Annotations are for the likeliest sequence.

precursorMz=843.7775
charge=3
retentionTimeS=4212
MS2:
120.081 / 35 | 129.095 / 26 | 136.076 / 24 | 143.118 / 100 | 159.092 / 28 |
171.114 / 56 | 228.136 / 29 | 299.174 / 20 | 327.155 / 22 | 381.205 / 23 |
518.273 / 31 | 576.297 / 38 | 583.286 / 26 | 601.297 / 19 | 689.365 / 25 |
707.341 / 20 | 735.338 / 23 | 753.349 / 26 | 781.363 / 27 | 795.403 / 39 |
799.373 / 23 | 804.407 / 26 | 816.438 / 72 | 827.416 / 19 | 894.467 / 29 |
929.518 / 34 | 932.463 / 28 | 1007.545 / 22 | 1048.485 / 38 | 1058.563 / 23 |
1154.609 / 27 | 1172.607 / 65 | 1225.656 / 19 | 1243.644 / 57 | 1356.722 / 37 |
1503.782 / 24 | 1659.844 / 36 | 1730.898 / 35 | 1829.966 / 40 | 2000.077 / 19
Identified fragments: 120.081 (imm. F) | 143.118 (a2) | 171.114 (b2) | 228.136 (b3) | 299.174 (internal LAN) | 518.273 (y4) | 583.286 (b8-H2O) | 601.297 (b8) | 816.438 (y7) | 929.518 (y8) | 1058.563 (y9) | 1154.609 (y10-H2O) | 1172.607 (y10) | 1225.656 (y11-H2O) | 1243.644 (y11) | 1356.722 (y12) | 1503.782 (y13) | 1659.844 (y15) | 1730.898 (y16) | 1829.966 (y17) | 2000.077 (y19)
Peptide candidates:
* GLGSSGAAVVAGVM(+15.99)LANEIGQLHFSK, probability 0.99
PTMs: oxidation on M14

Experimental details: The enzyme used for digestion was trypsin.